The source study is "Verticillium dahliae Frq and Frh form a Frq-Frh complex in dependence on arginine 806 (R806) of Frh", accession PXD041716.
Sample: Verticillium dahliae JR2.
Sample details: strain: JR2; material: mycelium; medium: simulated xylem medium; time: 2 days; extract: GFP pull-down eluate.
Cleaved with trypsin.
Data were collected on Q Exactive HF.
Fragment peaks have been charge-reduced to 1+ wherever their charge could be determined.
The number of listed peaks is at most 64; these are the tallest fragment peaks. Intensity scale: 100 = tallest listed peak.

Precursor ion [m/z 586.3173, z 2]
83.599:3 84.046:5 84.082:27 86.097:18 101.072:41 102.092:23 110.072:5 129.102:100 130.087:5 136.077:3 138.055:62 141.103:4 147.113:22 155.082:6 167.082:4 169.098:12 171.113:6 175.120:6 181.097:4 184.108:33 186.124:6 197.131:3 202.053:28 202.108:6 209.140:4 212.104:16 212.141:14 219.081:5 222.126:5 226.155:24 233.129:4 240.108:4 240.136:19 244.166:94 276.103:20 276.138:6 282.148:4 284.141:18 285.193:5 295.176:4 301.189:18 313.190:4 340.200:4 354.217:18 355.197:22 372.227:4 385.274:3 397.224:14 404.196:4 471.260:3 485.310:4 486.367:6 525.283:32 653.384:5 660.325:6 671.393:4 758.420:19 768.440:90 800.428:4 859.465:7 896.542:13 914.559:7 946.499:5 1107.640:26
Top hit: [+57.0215]-AM[+15.9949]KPWIQPK
Reliability: 90%
Mods: carbamidomethylation on the N-terminus and oxidation on M2 | Elemental formula: C54H86N14O13S | Backbone bonds with an ion: 7 of 8 | Protein's organism: Bos taurus
Identified fragments: 147.113 y(1) | 244.166 y(2) | 372.227 y(3) | 485.310 y(4) | 671.393 y(5) | 768.440 y(6) | 896.542 y(7) | 276.103 b(2) | 404.196 b(3) | 800.428 b(6) | 129.102 y(1)-H2O | 130.087 y(1)-NH3 | 226.155 y(2)-H2O | 354.217 y(3)-H2O | 355.197 y(3)-NH3 | 212.104 b(2)-CH4SO | 340.200 b(3)-CH4SO | 101.072 a(1) | 397.224 int(PWI) | 525.283 int(PWIQ) | 84.046 imm Q-NH3 | 84.082 imm K-NH3 | 86.097 imm L/I